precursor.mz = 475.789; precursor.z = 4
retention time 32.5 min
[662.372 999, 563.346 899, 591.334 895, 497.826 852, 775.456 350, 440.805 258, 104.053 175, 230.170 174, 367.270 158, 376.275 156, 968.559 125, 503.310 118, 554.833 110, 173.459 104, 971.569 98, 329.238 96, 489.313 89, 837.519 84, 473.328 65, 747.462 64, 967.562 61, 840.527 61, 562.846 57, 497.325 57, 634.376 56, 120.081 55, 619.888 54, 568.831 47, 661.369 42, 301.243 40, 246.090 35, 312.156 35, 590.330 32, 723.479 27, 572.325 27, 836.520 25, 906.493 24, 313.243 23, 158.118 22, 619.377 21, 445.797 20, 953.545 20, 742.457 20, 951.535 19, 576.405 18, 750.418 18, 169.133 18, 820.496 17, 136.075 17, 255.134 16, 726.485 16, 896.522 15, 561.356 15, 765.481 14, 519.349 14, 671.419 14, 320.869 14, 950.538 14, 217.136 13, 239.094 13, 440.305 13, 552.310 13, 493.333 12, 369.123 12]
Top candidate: [TMT6plex]-VFDAIMNFK[TMT6plex]K[TMT6plex], 0.99
Mods: a TMT 6/10/11-plex tag on the N-terminus, a TMT 6/10/11-plex tag on K9 and a TMT 6/10/11-plex tag on K10 | Monoisotopic mass: 1899.1261 Da | Intensity explained: 79% | Backbone bonds with an ion: 8 of 9 | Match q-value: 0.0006 | Observed mass: 1899.127 Da
Identified fragments: b4 = 662.372, y5++ = 563.346, b3 = 591.334, y4++ = 497.826, b5 = 775.456, y3++ = 440.805, Imm-M = 104.053, cleaved tag = 230.170, y2++ = 367.270, y1 = 376.275, y5-NH3++ = 554.833, b1 = 329.238, y4-NH3++ = 489.313, a5 = 747.462, a4 = 634.376, Imm-F = 120.081, y6++ = 619.888, a1 = 301.243, int MN = 246.090, b6 = 906.493, int NFK[TMT6plex] = 619.377, int MNFK[TMT6plex] = 750.418

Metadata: Material from Homo sapiens was analysed. Conditions of this sample: material: sperm from semen; clinical group: normal. Digest: trypsin. Fragment spectra were generated by HCD and measured on Orbitrap Fusion.